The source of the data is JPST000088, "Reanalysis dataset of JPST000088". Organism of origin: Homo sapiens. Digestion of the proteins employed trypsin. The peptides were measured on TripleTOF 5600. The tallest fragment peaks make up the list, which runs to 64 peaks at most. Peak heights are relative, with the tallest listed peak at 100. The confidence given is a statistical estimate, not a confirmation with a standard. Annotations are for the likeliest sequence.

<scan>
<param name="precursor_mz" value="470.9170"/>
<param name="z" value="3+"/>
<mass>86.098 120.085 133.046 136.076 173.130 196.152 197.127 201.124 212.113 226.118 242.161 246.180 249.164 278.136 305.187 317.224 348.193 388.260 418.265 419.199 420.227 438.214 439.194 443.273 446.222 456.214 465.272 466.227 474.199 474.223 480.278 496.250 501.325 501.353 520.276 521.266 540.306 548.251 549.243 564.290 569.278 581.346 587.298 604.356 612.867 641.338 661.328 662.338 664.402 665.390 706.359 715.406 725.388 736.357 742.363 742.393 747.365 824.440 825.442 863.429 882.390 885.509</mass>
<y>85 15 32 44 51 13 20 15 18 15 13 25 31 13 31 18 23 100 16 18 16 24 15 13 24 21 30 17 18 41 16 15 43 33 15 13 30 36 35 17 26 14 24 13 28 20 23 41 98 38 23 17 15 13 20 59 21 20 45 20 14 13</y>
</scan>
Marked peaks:
| m/z | ion |
|---|---|
| 246.180 | y2+ +VK |
| 317.224 | y3+ +A |
| 388.260 | y4+ +A |
| 664.402 | y6+ +YI |
| 824.440 | y7+ +C(+57.02) |
| 474.223 | b5+ |
| 587.298 | b6+ +L |
| 456.214 | b5-H2O+ |
| 348.193 | YIA internal |
| 86.098 | immonium L/I |
| 136.076 | immonium Y |
Leading candidate: LGSTDLC(+57.02)YIAAVK
Confidence in the match: high
Competing matches: n/a
Chemical formula: C62H103N15O20S
Calculated monoisotopic mass: 1409.7225 Da
Precursor error: +4.8 ppm
Bonds covered: 6 of 12
Source protein: Endoplasmic reticulum transmembrane helix translocase (ATP13A1, Q9HD20)
Location: 642-654
Order not shown by the fragments: L1-D5, Y8-I9, V12-K13